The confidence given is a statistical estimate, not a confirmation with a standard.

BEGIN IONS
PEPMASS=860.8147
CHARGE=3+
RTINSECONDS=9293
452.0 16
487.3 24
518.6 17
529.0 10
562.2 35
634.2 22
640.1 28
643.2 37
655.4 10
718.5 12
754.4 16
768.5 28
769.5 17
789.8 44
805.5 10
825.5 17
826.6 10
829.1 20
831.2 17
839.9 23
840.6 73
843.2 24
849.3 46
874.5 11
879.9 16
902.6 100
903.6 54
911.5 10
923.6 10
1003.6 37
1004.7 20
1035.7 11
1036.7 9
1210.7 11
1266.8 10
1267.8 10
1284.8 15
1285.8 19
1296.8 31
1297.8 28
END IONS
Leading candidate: (tmt)-DAAPALGPLSSSPLATPSPSGTK(tmt)
Confidence: 0.90
Theoretical neutral mass: 2579.4212 Da
Precursor error: +0.4 ppm
Share of listed intensity explained: 63%
Bond coverage: 11 of 22
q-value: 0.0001
Protein: Proline-rich protein 36 (PRR36, Q9H6K5)
Position in protein: 291-313
Protein's organism: Homo sapiens
Peaks accounted for:
718.5,y5
805.5,y6
902.6,y7
452.0,y7++
1003.6,y8
1284.8,y11
643.2,y11++
487.3,b3
655.4,b5
768.5,b6
825.5,b7
1035.7,b9
1296.8,b12
754.4,b14++
789.8,b15++
839.9,b16++
640.1,b12-H2O++
831.2,b16-H2O++
769.5,b6 isotope
826.6,b7 isotope
903.6,y7 isotope
1004.7,y8 isotope
1297.8,b12 isotope

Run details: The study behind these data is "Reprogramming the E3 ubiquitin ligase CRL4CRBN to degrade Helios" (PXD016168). The sample was taken from Homo sapiens. Sample conditions: run type: fraction series; strain: Jurkat; material: cells; health: T-cell acute lymphoblastic leukemia cell line; time: 4 hours; tmt channels: vehicle (DMSO) x3, ALV1 1 µM, ALV2 1 µM; fraction: 21. Cleavage enzyme: trypsin. Peptides were fragmented with CID and the spectra were recorded on Orbitrap Fusion Lumos. Fragment masses are of low resolution, good to about 0.5 m/z.